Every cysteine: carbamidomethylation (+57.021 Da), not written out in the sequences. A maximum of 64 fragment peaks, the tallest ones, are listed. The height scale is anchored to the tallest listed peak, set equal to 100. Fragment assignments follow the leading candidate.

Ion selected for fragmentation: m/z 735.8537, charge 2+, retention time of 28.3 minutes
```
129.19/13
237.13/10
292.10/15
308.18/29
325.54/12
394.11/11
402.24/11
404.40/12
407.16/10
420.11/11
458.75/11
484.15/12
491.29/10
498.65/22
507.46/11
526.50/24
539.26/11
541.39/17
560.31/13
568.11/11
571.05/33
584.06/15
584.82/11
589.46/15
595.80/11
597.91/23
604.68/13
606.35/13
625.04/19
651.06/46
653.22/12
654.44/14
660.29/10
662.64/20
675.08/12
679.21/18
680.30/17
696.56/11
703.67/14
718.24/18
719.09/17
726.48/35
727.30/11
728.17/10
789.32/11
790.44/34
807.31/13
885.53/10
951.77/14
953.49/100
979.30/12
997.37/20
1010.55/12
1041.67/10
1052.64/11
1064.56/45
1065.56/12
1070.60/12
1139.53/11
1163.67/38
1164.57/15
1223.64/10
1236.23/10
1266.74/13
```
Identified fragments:
  790.44 y7
  1064.56 y9
  1163.67 y10
  651.06 y11(2+)
  308.18 b3
  407.16 b4
  129.19 y1-18
  726.48 prec-18(2+)
  1065.56 y9 iso1
  1164.57 y10 iso1
Sequence: LGHVNCDAEQSIK (99%)
Modified residues: only the fixed ones | Chemical formula: C60H99N19O22S | Calculated monoisotopic mass: 1469.6933 Da | Intensity explained: 25% | Backbone bonds with an ion: 4 of 12 | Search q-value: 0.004 | Order not shown by the fragments: L1-G2, N5-C6, D7-K13

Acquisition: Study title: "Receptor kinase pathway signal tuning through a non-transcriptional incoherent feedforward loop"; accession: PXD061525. Organism: Arabidopsis thaliana. Experimental condition: treatment: CLE45 peptide; material: roots; dose: 20 nM; time: 3 h treatment; extract: anti-GFP immunoprecipitate, gel lane 15-250 kDa. Proteolysis: trypsin. The spectra were recorded on Orbitrap Fusion. Expect fragment mass errors of up to 0.5 m/z.